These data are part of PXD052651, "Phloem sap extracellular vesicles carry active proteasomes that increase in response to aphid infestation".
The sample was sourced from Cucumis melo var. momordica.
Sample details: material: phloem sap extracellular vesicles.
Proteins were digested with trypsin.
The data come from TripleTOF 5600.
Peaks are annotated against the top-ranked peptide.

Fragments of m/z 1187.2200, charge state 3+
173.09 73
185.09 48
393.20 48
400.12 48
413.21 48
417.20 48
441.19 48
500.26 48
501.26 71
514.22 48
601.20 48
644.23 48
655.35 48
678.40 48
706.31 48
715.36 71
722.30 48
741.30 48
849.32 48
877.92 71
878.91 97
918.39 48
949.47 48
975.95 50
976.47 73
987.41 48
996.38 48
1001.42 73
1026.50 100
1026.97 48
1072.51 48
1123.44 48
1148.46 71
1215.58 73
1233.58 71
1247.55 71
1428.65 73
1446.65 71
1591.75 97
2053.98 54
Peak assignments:
* 501.26 = b5
* 715.36 = b7
* 877.92 = b15²⁺
* 975.95 = b17²⁺
* 1026.50 = b18²⁺
* 1428.65 = b13
* 1591.75 = b14
Best candidate: KLSGDDVGELHYNYYPVTPTTVDQEM[Oxidation]TEVTAA [0.60]